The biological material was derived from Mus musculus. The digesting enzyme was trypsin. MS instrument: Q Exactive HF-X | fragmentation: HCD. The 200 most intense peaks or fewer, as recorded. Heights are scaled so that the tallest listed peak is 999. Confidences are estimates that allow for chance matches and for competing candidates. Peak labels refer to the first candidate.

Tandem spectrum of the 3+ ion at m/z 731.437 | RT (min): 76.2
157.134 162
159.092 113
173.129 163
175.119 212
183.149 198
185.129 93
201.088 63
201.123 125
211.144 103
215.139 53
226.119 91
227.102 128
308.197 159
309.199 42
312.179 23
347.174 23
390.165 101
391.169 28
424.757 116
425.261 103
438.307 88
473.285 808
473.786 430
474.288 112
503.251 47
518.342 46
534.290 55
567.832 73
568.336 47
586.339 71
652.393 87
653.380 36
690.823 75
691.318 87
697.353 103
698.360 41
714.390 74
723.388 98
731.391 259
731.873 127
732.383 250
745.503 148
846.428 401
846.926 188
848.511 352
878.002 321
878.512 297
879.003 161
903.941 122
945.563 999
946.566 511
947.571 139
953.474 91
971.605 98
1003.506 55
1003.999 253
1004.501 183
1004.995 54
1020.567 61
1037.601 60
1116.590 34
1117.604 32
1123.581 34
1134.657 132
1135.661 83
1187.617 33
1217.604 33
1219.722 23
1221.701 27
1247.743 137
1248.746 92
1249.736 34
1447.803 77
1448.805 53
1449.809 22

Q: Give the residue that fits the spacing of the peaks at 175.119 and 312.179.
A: A difference of 137.060 is observed; it matches histidine (H), residue mass 137.059.

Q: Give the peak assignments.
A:
m/z 175.12: y1
m/z 211.14: b2-NH3
m/z 227.10: internal-PE
m/z 308.20: b3-NH3
m/z 309.20: b3-NH3 M+1
m/z 312.18: y2
m/z 390.17: internal-PEY
m/z 391.17: internal-PEY M+1
m/z 424.76: y7(2+)
m/z 425.26: y7(2+) M+1
m/z 438.31: b4
m/z 473.29: y8(2+)
m/z 473.79: y8(2+) M+1
m/z 474.29: y8(2+) M+2
m/z 503.25: internal-IPEY
m/z 534.29: internal-PPIPE
m/z 567.83: b10(2+)
m/z 568.34: b10(2+) M+1
m/z 652.39: y5
m/z 697.35: internal-PPIPEY
m/z 698.36: internal-PPIPEY M+1
m/z 745.50: b7
m/z 848.51: y7
m/z 878.00: y15(2+)
m/z 945.56: y8
m/z 946.57: y8 M+1
m/z 947.57: y8 M+2
m/z 1134.66: b10
m/z 1135.66: b10 M+1
m/z 1221.70: y10
m/z 1247.74: b11
m/z 1248.75: b11 M+1
m/z 1447.80: y12
m/z 1448.81: y12 M+1
m/z 1449.81: y12 M+2

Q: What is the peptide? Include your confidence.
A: KVPIPPIPEYLPPVNLIHR (99%)

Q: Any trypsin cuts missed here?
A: 1, located after K1.

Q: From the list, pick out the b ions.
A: b4, b7, b10 and b11.

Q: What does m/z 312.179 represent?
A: mz=312.179; ion=y2; description=the last 2 residues (HR), charge 1+